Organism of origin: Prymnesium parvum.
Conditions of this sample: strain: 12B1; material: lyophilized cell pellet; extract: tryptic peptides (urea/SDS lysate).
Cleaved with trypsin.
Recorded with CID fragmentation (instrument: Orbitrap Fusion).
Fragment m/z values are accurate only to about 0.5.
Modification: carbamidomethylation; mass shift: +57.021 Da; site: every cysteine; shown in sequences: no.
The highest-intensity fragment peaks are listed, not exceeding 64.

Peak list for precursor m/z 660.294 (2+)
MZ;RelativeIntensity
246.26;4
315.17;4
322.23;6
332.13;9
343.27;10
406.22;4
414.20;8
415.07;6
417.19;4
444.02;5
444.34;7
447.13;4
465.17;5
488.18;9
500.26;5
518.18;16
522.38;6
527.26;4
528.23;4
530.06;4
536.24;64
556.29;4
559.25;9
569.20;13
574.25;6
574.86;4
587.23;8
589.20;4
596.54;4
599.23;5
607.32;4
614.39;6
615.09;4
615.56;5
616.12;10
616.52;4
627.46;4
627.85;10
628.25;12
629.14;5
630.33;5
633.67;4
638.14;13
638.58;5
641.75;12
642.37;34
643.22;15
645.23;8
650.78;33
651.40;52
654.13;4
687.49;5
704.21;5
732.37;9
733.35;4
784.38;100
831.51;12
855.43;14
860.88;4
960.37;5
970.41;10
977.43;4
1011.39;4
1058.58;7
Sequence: DSFDAPAGDTPAR
Probability: 99%
Could also be: none in contention
Modifications: none
Chemical formula: C55H82N16O22
Backbone bonds with an ion: 8 of 12
Species: Prymnesium parvum
Neutral mass: 1318.573 Da
Order taken from the database: D1-F3, P6-A7, A12-R13
Peaks accounted for: 246.26: y(2); 322.23: a(3); 332.13: b(3)-H2O; 343.27: y(3); 444.34: y(4); 447.13: b(4)-H2O; 465.17: b(4); 518.18: b(5)-H2O; 536.24: b(5); 559.25: y(5); 599.23: y(6)-NH3; 651.40: prec-H2O++; 704.21: b(7); 784.38: y(8); 855.43: y(9); 970.41: y(10); 977.43: b(10)